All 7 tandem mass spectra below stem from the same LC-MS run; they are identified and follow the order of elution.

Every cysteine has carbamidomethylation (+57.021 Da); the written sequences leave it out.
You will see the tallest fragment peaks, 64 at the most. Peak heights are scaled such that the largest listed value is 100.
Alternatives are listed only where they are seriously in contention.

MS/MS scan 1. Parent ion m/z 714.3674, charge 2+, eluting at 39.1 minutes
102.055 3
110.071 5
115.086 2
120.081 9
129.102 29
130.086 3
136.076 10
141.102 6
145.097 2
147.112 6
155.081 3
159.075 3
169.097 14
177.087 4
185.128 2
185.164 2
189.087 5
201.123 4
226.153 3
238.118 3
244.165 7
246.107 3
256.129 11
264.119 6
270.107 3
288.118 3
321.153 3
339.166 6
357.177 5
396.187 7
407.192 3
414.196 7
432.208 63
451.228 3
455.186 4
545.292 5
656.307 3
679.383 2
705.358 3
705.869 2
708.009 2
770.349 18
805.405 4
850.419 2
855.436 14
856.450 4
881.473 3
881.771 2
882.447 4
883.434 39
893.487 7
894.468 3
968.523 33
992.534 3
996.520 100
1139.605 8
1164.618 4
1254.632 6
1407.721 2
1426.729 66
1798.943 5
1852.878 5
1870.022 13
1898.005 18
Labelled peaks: internal PA-CO (141.102) | y_2-H2O+ (159.075) | internal PA (169.097) | y_2+ (177.087) | internal ST (189.087) | internal PAS-H2O (238.118) | y_3-H2O+ (246.107) | internal PAS (256.129) | y_3+ (264.119) | internal PAST (357.177) | y_5-H2O+ (414.196) | y_5+ (432.208) | y_6+ (545.292) | b_7+ (656.307) | parent-H2O++ (705.358) | b_8+ (770.349) | a_9+ (855.436) | b_9+ (883.434) | a_10+ (968.523) | b_10+ (996.520) | b_12+ (1164.618)
Matches: {"DGRGAAQNIIPASTG": "90%"}

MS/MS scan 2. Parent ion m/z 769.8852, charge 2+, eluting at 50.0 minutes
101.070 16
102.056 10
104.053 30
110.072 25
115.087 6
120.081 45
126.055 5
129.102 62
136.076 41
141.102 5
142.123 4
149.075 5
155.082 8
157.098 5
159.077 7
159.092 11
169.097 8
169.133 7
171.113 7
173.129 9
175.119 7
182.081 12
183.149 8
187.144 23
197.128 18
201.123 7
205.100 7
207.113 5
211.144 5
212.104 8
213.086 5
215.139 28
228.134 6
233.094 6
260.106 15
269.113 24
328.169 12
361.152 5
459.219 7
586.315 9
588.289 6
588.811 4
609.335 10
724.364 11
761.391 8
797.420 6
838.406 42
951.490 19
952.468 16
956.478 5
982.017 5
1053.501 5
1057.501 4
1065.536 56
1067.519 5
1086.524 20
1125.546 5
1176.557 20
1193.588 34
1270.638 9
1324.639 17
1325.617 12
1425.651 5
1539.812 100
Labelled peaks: Q immonium (101.070) | M immonium (104.053) | Y immonium (136.076) | internal AS (159.077) | y_1+ (182.081) | a_2+ (187.144) | b_2-H2O+ (197.128) | internal TM-CO (205.100) | b_2+ (215.139) | internal NL (228.134) | internal TM (233.094) | internal MQ (260.106) | y_2+ (269.113) | b_3-H2O+ (328.169) | internal TMQ (361.152) | b_5+ (588.289) | y_5+ (609.335) | y_6+ (724.364) | y_7+ (838.406) | y_8+ (951.490) | y_9+ (1065.536) | b_9+ (1086.524) | y_10-NH3+ (1176.557) | y_10+ (1193.588) | y_11+ (1324.639)
Matches: {"ITMQNLNDRLASY": "99%"}

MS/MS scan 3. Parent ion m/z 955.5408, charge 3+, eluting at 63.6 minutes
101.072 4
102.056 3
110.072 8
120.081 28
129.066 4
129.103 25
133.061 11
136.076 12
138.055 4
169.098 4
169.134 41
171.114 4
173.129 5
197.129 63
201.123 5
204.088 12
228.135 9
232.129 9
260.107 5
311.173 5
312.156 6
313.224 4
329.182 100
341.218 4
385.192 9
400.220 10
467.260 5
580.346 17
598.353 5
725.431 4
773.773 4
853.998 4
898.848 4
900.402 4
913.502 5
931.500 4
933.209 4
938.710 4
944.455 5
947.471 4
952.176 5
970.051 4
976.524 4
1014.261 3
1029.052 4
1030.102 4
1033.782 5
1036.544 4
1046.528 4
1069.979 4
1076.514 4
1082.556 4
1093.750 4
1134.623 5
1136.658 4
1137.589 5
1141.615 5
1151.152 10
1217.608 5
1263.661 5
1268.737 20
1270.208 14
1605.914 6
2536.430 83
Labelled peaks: E immonium (102.056) | F immonium (120.081) | y_1+ (133.061) | internal AP (169.098) | internal VP-CO (169.134) | b_2+ (171.114) | internal TV-CO (173.129) | internal VP (197.129) | internal TV (201.123) | b_3+ (228.135) | y_2+ (232.129) | y_3-H2O+ (311.173) | y_3-NH3+ (312.156) | a_4+ (313.224) | y_3+ (329.182) | b_4+ (341.218) | internal PGMV (385.192) | y_4+ (400.220) | b_7-H2O+ (580.346) | b_7+ (598.353) | b_24-NH3++ (1151.152) | b_26++ (1268.737) | b_17+ (1605.914) | b_26+ (2536.430)
Matches: {"IGGIGTVPVGRVETGVLKPGMVVTFAPVN": "90%"}

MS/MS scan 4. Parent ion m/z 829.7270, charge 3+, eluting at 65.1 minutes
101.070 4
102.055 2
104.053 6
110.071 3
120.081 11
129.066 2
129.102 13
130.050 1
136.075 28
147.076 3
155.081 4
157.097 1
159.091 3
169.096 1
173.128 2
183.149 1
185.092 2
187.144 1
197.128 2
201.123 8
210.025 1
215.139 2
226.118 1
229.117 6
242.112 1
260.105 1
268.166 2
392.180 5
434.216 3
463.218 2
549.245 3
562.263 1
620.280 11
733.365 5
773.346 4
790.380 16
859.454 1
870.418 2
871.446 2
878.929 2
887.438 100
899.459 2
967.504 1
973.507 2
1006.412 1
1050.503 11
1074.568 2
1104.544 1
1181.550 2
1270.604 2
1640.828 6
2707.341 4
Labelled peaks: Q immonium (101.070) | M immonium (104.053) | y_1-H2O+ (129.066) | y_1-NH3+ (130.050) | Y immonium (136.075) | y_1+ (147.076) | internal PG (155.081) | a_2+ (201.123) | b_2+ (229.117) | y_2-H2O+ (260.105) | internal PGI (268.166) | b_3+ (392.180) | y_3+ (434.216) | b_4+ (463.218) | y_4+ (549.245) | y_5+ (620.280) | y_6+ (733.365) | b_7-NH3+ (773.346) | b_7+ (790.380) | y_8-NH3+ (870.418) | y_8+ (887.438) | y_9+ (1050.503) | b_11+ (1104.544) | y_10+ (1181.550)
Matches: {"DLYANNVLSGGTTMYPGIADRMQ": "99%"}

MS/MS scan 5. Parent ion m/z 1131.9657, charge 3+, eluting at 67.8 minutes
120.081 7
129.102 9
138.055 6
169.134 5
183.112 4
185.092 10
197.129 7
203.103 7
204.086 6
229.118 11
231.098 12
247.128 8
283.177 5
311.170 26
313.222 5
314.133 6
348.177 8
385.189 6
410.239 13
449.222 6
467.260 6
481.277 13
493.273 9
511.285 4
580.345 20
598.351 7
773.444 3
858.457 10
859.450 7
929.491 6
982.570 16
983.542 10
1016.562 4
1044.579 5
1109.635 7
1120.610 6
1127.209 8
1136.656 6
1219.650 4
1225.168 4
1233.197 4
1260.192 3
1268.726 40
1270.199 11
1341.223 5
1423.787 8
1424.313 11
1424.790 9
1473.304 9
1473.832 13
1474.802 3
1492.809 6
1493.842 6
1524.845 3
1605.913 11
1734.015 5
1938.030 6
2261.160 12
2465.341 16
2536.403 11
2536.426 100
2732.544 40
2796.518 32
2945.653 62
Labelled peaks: F immonium (120.081) | internal VP-CO (169.134) | internal TT-H2O (185.092) | internal VP (197.129) | internal TT (203.103) | y_2-H2O+ (229.118) | internal ET (231.098) | y_2+ (247.128) | internal KPG (283.177) | internal PVN (311.170) | y_3+ (348.177) | internal PGMV (385.189) | internal PVNV (410.239) | y_4+ (449.222) | b_6-H2O+ (481.277) | internal PVNVT (511.285) | b_7-H2O+ (580.345) | b_7+ (598.351) | y_8+ (858.457) | y_9+ (929.491) | b_25++ (1233.197) | b_26-NH3++ (1260.192) | b_26++ (1268.726) | y_26-H2O++ (1341.223) | b_29++ (1423.787) | b_17+ (1605.913) | b_18+ (1734.015) | b_26+ (2536.426) | b_28+ (2732.544) | y_27+ (2796.518) | b_30+ (2945.653)
Matches: {"IGGIGTVPVGRVETGVLKPGMVVTFAPVNVTTEV": "90%"}

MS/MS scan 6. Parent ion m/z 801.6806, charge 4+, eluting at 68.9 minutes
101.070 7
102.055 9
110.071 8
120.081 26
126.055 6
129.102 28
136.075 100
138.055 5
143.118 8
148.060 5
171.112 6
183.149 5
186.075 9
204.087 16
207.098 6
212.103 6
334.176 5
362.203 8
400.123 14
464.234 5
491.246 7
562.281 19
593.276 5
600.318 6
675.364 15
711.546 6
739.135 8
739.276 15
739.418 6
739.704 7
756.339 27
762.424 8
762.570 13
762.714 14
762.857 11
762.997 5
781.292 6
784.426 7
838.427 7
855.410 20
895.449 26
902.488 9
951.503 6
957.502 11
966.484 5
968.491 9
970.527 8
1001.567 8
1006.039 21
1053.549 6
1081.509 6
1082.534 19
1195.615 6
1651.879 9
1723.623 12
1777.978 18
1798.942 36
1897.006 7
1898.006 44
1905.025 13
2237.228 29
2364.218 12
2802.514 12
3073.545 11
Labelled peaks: Q immonium (101.070) | E immonium (102.055) | y_1-H2O+ (129.102) | Y immonium (136.075) | a_2+ (143.118) | b_2+ (171.112) | b_3+ (334.176) | y_3+ (362.203) | y_4+ (491.246) | y_5+ (562.281) | y_6+ (675.364) | y_7+ (838.427) | y_8+ (895.449) | y_9+ (966.484) | y_10+ (1081.509) | b_22+ (2237.228)
Matches: {"GLYPAPLKIIDAVKAGLEQGSDAGYLAESQK selected as M+1": "90%"}

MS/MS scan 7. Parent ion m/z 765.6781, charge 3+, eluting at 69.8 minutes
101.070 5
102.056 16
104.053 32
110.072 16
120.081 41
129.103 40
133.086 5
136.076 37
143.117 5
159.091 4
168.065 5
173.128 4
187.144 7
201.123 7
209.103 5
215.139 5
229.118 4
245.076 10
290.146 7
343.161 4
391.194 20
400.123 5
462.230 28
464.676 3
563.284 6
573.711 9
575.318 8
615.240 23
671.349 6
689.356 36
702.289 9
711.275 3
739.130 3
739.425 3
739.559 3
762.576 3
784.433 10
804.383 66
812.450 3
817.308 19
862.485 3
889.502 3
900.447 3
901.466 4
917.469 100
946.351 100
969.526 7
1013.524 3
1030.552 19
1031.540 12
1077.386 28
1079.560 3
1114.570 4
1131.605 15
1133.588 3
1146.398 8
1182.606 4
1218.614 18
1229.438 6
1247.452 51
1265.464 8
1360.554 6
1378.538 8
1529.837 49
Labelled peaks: E immonium (102.056) | M immonium (104.053) | H immonium (110.072) | F immonium (120.081) | internal TI-CO (187.144) | internal LD-CO (201.123) | b_2+ (209.103) | internal TI (215.139) | internal LD (229.118) | internal DE (245.076) | y_2+ (290.146) | internal LDN (343.161) | y_3+ (391.194) | y_4+ (462.230) | b_9-H2O++ (464.676) | b_11-H2O++ (573.711) | y_5+ (575.318) | y_6-H2O+ (671.349) | y_6+ (689.356) | b_7+ (702.289) | y_7+ (804.383) | b_8+ (817.308) | y_8-NH3+ (900.447) | y_8+ (917.469) | b_9+ (946.351) | y_9-NH3+ (1013.524) | y_9+ (1030.552) | b_10+ (1077.386) | y_10-NH3+ (1114.570) | y_10+ (1131.605) | b_12-H2O+ (1247.452) | b_12+ (1265.464) | b_13-H2O+ (1360.554) | b_13+ (1378.538)
Matches: {"HADGSFSDEMSTILDNLATRD": "99%"}

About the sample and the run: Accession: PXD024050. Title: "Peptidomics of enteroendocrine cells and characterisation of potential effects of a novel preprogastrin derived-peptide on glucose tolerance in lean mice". The material is from Mus musculus. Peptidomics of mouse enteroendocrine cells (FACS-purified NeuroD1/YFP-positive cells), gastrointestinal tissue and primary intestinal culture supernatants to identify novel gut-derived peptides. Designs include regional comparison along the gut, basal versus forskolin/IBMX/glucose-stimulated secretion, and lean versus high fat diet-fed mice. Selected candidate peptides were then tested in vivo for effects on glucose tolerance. Proteolysis: trypsin. MS/MS acquired on Q Exactive.